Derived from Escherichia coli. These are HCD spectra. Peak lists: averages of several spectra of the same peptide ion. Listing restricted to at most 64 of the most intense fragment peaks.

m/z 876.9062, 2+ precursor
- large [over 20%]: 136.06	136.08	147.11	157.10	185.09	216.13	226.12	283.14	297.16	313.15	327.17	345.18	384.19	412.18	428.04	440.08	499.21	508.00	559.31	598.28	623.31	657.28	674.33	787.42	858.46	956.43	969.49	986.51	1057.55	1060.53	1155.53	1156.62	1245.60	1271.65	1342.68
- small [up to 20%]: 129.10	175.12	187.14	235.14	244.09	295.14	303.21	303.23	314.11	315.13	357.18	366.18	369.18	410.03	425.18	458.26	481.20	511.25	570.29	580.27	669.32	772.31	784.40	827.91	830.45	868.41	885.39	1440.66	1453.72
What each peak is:
  147.11 y1 +K
  314.11 y2 +S[+79.9663]
  657.28 y5 +TLE
  772.31 y6 +D
  885.39 y7 +L
  956.43 y8 +A
  1155.53 y10 +AQ
  1440.66 y13 +ADV
  185.09 b2 +SP
  313.15 b3 +Q
  384.19 b4 +A
  499.21 b5 +D
  598.28 b6 +V
  669.32 b7 +A
  868.41 b9 +QA
  129.10 y1-H2O
  216.13 y2-H3PO4
  345.18 y3-H3PO4
  458.26 y4-H3PO4
  559.31 y5-H3PO4
  674.33 y6-H3PO4
  787.42 y7-H3PO4
  858.46 y8-H3PO4
  986.51 y9-H3PO4
  1057.55 y10-H3PO4
  1156.62 y11-H3PO4
  1271.65 y12-H3PO4
  1342.68 y13-H3PO4
  784.40 y15-H3PO4++
  295.14 b3-H2O
  366.18 b4-H2O
  481.20 b5-H2O
  580.27 b6-H2O
  157.10 a2
  570.29 a6
  827.91 prec-H3PO4++
  226.12 internal PQ
  297.16 internal PQA
  315.13 internal QAD
  357.18 internal ADVA
  412.18 internal PQAD
  511.25 internal PQADV
Peptide: SPQADVAQALDTLES[+79.9663]K 99%
Theoretical neutral mass: 1751.7979 Da; Share of listed intensity explained: 66%; Protein: Nicotinate phosphoribosyltransferase (pncB, P18133); Taxon: Escherichia coli; Order not fixed by the main ion series: S1-P2, T12-E14